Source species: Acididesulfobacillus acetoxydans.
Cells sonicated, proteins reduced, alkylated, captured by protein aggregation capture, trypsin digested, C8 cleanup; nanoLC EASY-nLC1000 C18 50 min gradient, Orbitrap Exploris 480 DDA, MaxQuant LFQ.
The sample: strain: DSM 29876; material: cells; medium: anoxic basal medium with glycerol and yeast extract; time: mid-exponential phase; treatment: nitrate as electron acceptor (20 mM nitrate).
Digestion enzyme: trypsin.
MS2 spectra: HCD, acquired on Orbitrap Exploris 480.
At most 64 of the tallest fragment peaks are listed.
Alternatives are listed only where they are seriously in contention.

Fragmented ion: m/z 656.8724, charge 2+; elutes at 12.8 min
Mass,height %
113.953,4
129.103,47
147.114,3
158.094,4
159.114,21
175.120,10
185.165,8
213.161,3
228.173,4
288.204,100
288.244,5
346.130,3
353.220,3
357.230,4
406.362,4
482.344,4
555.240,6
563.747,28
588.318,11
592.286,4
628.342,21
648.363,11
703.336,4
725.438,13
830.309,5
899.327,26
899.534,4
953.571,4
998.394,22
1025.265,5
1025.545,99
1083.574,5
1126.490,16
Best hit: LVLRQDNADLR [secure, 99%]
Elemental formula: C55H97N19O18 | Calculated monoisotopic mass: 1311.7259 Da | Precursor mass error: +3.3 ppm | Matched intensity: 53% | Backbone bonds with an ion: 6 of 10 | From protein: tRNA uridine 5-carboxymethylaminomethyl modification enzyme MnmG (mnmG, A0A8S0XAH6) | Location: 443-453 | Species: Acididesulfobacillus acetoxydans | Precursor neutral mass: 1311.730 Da | Residues whose order the peaks leave open: L1-V2, L3-R4, N7-D9
Fragment assignments:
y1: 175.120
y2: 288.204
y5: 588.318
y6: 703.336
b2: 213.161
b4: 482.344
b6: 725.438
b9: 1025.545
y1-NH3: 158.094
y9-NH3: 1083.574
a2: 185.165
precursor-NH3^2+: 648.363